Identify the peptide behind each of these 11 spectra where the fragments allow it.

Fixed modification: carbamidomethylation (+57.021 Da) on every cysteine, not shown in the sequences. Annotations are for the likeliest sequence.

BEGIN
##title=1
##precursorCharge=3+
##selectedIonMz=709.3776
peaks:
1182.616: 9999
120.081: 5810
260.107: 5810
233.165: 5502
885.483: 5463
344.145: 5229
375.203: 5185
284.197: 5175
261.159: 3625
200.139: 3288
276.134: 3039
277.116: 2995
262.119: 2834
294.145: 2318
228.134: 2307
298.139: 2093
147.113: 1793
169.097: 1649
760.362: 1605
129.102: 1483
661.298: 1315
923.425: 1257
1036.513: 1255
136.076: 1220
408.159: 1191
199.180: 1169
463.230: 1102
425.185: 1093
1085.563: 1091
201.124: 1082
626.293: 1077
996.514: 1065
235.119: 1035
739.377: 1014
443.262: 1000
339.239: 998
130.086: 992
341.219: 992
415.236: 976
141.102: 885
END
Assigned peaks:
147.113,y1 +K
885.483,y7
1085.563,y9 +AE
1182.616,y10 +P
261.159,b2 +IF
375.203,b3 +N
129.102,y1-H2O
130.086,y1-NH3
996.514,y8-H2O
233.165,a2
141.102,internal PA-CO
169.097,internal PA
200.139,internal NL-CO
228.134,internal NL
235.119,internal PH
262.119,internal FN
298.139,internal PAE
341.219,internal NLI
344.145,internal IDD
463.230,internal PHEV
626.293,internal PHEVY
661.298,internal PAEPHE
739.377,internal PHEVYL
120.081,F immonium
136.076,Y immonium
Best hit: IFNLIDDLPAEPHEVYLK [90%]
Cleavage: one end was not made by the enzyme

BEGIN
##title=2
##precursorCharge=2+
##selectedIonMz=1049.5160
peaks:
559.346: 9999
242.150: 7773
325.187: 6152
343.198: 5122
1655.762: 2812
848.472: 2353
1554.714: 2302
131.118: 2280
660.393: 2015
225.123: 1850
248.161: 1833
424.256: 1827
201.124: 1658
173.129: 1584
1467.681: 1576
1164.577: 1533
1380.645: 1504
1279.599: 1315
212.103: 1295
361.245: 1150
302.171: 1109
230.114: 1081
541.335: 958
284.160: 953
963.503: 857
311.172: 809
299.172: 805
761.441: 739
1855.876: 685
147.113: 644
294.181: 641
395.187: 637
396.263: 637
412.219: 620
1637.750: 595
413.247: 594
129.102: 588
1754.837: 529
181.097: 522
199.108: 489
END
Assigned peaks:
147.113,y1 +K
248.161,y2 +T
361.245,y3 +L
559.346,y5 +PT
660.393,y6 +T
761.441,y7 +T
848.472,y8 +S
963.503,y9 +D
1164.577,y11 +NS
1279.599,y12 +D
1380.645,y13 +T
1467.681,y14 +S
1554.714,y15 +S
1655.762,y16 +T
1754.837,y17 +V
1855.876,y18 +T
242.150,b2 +IQ
343.198,b3 +T
129.102,y1-H2O
541.335,y5-H2O
1637.750,y16-H2O
225.123,b2-NH3
325.187,b3-H2O
424.256,b4-H2O
173.129,internal TV-CO
181.097,internal TP-H2O
199.108,internal TP
201.124,internal TV
212.103,internal QT-H2O
230.114,internal QT
284.160,internal TVT-H2O
302.171,internal TVT
Best hit: IQTVTSSTDNSDSTTPTLTK as its M+1 isotope [99%]

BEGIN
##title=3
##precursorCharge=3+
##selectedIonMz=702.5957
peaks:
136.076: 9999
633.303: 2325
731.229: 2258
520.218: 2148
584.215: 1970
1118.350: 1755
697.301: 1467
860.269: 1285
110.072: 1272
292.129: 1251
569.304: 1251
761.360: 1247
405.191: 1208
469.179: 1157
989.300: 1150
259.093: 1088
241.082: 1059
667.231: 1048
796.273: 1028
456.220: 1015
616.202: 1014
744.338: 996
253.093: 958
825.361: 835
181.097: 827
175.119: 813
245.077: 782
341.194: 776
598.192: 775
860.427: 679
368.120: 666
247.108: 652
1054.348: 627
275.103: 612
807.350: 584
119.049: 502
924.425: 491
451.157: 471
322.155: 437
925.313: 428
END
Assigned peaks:
175.119,y1 +R
584.215,y4 +DMM[Dioxidation]
697.301,y5 +L
825.361,y6 +Q
253.093,b2 +HD
368.120,b3 +D
616.202,b5 +TM[Oxidation]
731.229,b6 +D
860.269,b7 +E
1118.350,b9 +EE
807.350,y6-H2O
451.157,b4-H2O
598.192,b5-H2O
667.231,b6-CH4SO
796.273,b7-CH4SO
925.313,b8-CH4SO
1054.348,b9-CH4SO
241.082,internal EE-H2O
245.077,internal DE
259.093,internal EE
292.129,internal YQ
110.072,H immonium
136.076,Y immonium
Best hit: HDDTM[Oxidation]DEEEYQLDMM[Dioxidation]R [45%] / HDDTM[Oxidation]DEEEYQLDM[Dioxidation]MR [40%]
The doubt is over which residue is modified.

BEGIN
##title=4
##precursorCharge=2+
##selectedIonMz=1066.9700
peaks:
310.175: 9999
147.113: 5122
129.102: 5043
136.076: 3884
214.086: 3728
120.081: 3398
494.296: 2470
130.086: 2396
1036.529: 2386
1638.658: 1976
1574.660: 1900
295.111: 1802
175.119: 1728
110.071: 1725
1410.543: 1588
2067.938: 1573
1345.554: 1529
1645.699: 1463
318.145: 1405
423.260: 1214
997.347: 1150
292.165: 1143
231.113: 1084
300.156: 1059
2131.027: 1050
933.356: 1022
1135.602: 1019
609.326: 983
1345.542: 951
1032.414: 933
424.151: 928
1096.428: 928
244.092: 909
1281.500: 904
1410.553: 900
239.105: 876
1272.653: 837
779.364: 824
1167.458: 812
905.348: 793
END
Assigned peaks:
147.113,y1 +K
310.175,y2 +Y
423.260,y3 +I
494.296,y4 +A
609.326,y5 +D
1036.529,y9
1135.602,y10 +V
1272.653,y11 +H
295.111,b2 +FM[Oxidation]
424.151,b3 +E
997.347,b7
1096.428,b8 +V
1167.458,b9 +A
1281.500,b10 +N
1410.543,b11 +E
1638.658,b13 +ID
129.102,y1-H2O
130.086,y1-NH3
292.165,y2-H2O
231.113,b2-CH4SO
933.356,b7-CH4SO
1032.414,b8-CH4SO
1574.660,b13-CH4SO
1645.699,b14-CH4SO
244.092,internal NE
300.156,internal IDA
110.071,H immonium
120.081,F immonium
136.076,Y immonium
Best hit: FM[Oxidation]ECFEHVANEIDAIYK as its M+1 isotope [90%]

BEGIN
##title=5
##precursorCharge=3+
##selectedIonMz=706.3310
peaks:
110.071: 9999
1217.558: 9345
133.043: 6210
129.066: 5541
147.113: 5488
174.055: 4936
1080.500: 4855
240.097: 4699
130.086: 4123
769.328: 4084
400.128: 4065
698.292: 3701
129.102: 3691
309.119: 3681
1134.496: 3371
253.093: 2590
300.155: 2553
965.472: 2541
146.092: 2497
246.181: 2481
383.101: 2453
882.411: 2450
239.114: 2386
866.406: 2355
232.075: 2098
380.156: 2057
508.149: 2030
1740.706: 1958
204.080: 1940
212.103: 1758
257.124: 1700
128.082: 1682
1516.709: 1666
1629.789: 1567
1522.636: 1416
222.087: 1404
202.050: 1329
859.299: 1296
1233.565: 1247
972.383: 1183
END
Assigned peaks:
147.113,y1 +K
246.181,y2 +V
866.406,y6
965.472,y7 +V
1080.500,y8 +D
1217.558,y9 +H
1516.709,y12 +DAL
1629.789,y13 +L
257.124,b2 +QQ
129.102,y1-H2O
130.086,y1-NH3
239.114,b2-H2O
240.097,b2-NH3
400.128,b3-NH3
698.292,b6-H2O
769.328,b7-H2O
882.411,b8-H2O
1134.496,b10-H2O
1233.565,b11-H2O
1522.636,b13-H2O
1740.706,b14-H2O
204.080,internal CA-CO
232.075,internal CA
253.093,internal HD
300.155,internal ALD
508.149,internal CEW[Dioxidation]
110.071,H immonium
133.043,C(cam) immonium
Best hit: QQCALDALHDVCEW[Dioxidation]LVK [85%]

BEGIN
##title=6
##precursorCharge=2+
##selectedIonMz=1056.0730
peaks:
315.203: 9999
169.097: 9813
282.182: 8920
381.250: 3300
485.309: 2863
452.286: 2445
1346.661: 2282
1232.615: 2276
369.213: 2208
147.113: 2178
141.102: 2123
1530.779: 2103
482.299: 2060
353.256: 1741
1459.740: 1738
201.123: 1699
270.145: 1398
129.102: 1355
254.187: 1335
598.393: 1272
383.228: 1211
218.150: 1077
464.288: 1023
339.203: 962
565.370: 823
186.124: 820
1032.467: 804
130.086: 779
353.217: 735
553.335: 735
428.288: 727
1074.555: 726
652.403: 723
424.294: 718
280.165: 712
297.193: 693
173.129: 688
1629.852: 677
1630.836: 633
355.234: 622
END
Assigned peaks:
147.113,y1 +K
218.150,y2 +A
315.203,y3 +P
428.288,y4 +L
485.309,y5 +G
598.393,y6 +I
1074.555,y9 +EW[Dioxidation]E
1232.615,y11 +GT
1346.661,y12 +N
1459.740,y13 +L
1530.779,y14 +A
1629.852,y15 +V
201.123,b2 +VT
369.213,b4 +PA
482.299,b5 +I
652.403,b7 +VA
129.102,y1-H2O
130.086,y1-NH3
297.193,y3-H2O
280.165,b3-H2O
464.288,b5-H2O
173.129,a2
141.102,internal PA-CO
169.097,internal PA
270.145,internal TPA
282.182,internal PAI
339.203,internal GLPA
355.234,internal AIVA
381.250,internal PAIV
383.228,internal TPAI
452.286,internal PAIVA
565.370,internal PAIVAL
1630.836,y15 iso1
Best hit: VTPAIVALNGTEW[Dioxidation]EIGLPAK [85%]

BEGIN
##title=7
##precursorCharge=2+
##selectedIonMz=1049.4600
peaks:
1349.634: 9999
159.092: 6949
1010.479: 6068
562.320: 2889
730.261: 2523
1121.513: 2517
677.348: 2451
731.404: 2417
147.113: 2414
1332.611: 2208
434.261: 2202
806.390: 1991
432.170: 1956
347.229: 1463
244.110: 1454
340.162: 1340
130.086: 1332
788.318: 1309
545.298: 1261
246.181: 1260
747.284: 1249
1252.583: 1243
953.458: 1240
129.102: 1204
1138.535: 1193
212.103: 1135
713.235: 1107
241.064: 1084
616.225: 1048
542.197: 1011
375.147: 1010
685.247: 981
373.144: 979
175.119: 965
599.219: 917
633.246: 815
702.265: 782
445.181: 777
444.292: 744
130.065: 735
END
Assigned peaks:
147.113,y1 +K
246.181,y2 +V
347.229,y3 +T
434.261,y4 +S
562.320,y5 +Q
677.348,y6 +D
806.390,y7 +E
953.458,y8 +F
1010.479,y9 +G
1138.535,y10 +Q
1252.583,y11 +N
1349.634,y12 +P
375.147,b3 +MGW
432.170,b4 +G
633.246,b6 +SN
747.284,b7 +N
129.102,y1-H2O
130.086,y1-NH3
545.298,y5-NH3
1121.513,y10-NH3
1332.611,y12-NH3
730.261,b7-NH3
212.103,internal NP
244.110,internal GW
340.162,internal PNQ
373.144,internal GSNN
445.181,internal WGSN
159.092,W immonium
Best hit: MGWGSNNPNQGFEDQSTVK as its M+2 isotope [99%]

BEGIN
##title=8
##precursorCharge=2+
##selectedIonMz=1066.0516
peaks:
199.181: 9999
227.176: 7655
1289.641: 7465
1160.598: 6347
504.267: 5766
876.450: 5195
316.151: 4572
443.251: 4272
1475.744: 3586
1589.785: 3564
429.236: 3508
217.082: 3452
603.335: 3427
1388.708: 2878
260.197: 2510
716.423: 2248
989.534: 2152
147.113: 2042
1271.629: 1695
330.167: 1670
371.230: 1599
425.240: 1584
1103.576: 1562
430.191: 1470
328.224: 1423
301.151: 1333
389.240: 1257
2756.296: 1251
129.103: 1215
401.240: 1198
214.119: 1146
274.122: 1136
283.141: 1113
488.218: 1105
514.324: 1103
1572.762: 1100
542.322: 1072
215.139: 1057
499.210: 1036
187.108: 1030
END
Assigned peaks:
147.113,y1 +K
260.197,y2 +L
389.240,y3 +E
504.267,y4 +D
603.335,y5 +V
716.423,y6 +L
876.450,y7 +C
989.534,y8 +I
1103.576,y9 +N
1160.598,y10 +G
1289.641,y11 +E
1388.708,y12 +V
1475.744,y13 +S
1589.785,y14 +N
227.176,b2 +LI
328.224,b3 +T
443.251,b4 +D
542.322,b5 +V
129.103,y1-H2O
371.230,y3-H2O
1271.629,y11-H2O
1572.762,y14-NH3
425.240,b4-H2O
199.181,a2
514.324,a5
187.108,internal SV
214.119,internal VN
215.139,internal IT
217.082,internal TD
274.122,internal IC
283.141,internal VNS-H2O
301.151,internal VNS
316.151,internal TDV
330.167,internal ITD
429.236,internal ITDV
430.191,internal TDVN
488.218,internal CLVD
Best hit: LITDVNSVEGNICLVDELK [99%]
Cleavage: one end was not made by the enzyme

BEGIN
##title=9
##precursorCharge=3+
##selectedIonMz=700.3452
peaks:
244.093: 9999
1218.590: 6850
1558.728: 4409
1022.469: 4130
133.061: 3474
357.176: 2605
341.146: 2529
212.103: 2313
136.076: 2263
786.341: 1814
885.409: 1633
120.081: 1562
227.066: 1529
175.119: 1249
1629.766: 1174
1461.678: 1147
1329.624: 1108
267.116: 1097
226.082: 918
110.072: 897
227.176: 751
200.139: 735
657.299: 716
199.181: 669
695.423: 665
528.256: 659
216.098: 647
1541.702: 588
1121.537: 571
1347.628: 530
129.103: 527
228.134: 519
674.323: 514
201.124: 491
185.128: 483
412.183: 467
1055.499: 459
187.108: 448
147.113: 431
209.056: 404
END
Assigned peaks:
175.119,y1 +R
528.256,y3 +YW[Trp->Kynurenin]
657.299,y4 +E
786.341,y5 +E
885.409,y6 +V
1022.469,y7 +H
1121.537,y8 +V
1218.590,y9 +P
1347.628,y10 +E
674.323,y10++
1461.678,y11 +N
1558.728,y12 +P
1629.766,y13 +A
244.093,b2 +DQ
357.176,b3 +I
1329.624,y10-H2O
1541.702,y12-NH3
226.082,b2-H2O
227.066,b2-NH3
216.098,a2
185.128,internal LA
199.181,internal IL-CO
212.103,internal PN
227.176,internal IL
341.146,internal PNE
412.183,internal APNE
110.072,H immonium
136.076,Y immonium
Best hit: DQILAPNEPVHVEEYW[Trp->Kynurenin]R [90%]

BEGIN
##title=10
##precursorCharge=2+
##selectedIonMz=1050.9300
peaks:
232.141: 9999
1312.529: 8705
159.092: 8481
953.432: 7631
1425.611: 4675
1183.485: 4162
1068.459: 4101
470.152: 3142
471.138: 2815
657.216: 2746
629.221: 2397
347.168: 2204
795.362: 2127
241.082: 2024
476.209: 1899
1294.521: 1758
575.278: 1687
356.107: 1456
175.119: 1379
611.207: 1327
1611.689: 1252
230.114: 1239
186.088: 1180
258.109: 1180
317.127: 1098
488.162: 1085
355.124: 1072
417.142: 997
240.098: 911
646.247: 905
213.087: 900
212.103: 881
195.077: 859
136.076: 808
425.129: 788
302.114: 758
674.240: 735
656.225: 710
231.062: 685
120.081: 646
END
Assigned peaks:
175.119,y1 +R
232.141,y2 +G
347.168,y3 +D
476.209,y4 +E
575.278,y5 +V
795.362,y7 +GY
953.432,y9 +GT
1068.459,y10 +D
1183.485,y11 +D
1312.529,y12 +E
1425.611,y13 +I
1611.689,y14 +W
258.109,b2 +QE
488.162,b4 +DD
674.240,b5 +W
1294.521,y12-H2O
240.098,b2-H2O
241.082,b2-NH3
355.124,b3-H2O
356.107,b3-NH3
470.152,b4-H2O
471.138,b4-NH3
656.225,b5-H2O
657.216,b5-NH3
230.114,a2
646.247,a5
231.062,internal DD
302.114,internal DW
417.142,internal DDW
136.076,Y immonium
159.092,W immonium
Best hit: QEDDWIEDDGTGYVEDGR as its M+2 isotope [99%]

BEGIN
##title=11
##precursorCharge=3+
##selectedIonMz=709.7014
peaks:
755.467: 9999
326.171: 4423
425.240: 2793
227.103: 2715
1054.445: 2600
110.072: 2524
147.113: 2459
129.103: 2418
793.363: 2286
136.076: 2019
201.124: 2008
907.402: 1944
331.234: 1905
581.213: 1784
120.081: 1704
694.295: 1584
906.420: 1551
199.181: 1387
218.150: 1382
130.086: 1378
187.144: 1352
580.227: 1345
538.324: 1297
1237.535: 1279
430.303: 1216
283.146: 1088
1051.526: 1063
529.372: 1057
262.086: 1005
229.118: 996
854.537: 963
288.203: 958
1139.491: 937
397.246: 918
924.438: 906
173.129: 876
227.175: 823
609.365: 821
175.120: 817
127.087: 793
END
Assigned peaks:
147.113,y1 +K
218.150,y2 +A
331.234,y3 +L
430.303,y4 +V
529.372,y5 +V
755.467,y7 +PE
854.537,y8 +V
924.438,b8
129.103,y1-H2O
130.086,y1-NH3
201.124,y2-NH3
580.227,b5-H2O
581.213,b5-NH3
694.295,b6-NH3
793.363,b7-NH3
906.420,b8-H2O
907.402,b8-NH3
1054.445,b9-NH3
227.103,internal PE
229.118,internal EV
262.086,internal NM[Oxidation]
326.171,internal VPE
425.240,internal VPEV
538.324,internal PEVVL
609.365,internal PEVVLA
110.072,H immonium
Best hit: QW[Dioxidation]GGHLVNM[Oxidation]TTVPEVVLAK [35%]

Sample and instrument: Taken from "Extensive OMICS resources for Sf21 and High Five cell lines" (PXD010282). Species in the dataset: Spodoptera frugiperda and Trichoplusia ni. Digested with trypsin. Charge deconvolution was applied to those fragments whose charge was readable.